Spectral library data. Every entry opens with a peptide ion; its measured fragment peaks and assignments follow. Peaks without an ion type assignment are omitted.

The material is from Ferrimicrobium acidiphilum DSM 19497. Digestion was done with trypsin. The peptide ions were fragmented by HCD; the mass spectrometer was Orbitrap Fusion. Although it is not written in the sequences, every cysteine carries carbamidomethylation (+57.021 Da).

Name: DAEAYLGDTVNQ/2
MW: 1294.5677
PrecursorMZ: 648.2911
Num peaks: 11
130.050 19 y1-NH3
136.076 26 Y immonium
147.076 46 y1
187.071 49 b2
201.086 31 int AE
244.092 31 y2-NH3
261.120 100 y2
316.114 73 b3
387.153 81 b4
550.217 39 b5
746.358 45 y7
Confidence: 0.99

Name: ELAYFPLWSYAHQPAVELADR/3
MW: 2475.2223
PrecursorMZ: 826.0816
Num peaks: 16
215.139 17 a2
243.134 10 b2
314.171 12 b3
459.224 8 b4-H2O
728.876 7 y13++
821.907 10 y14++
870.468 21 y8
878.438 9 y15++
926.975 68 y16++
927.476 100 y16++ 13C
1000.511 33 y17++
1001.011 45 y17++ 13C
1082.041 9 y18++
1117.564 11 y19++
1135.572 10 y10
1206.600 10 y11
Confidence: 0.99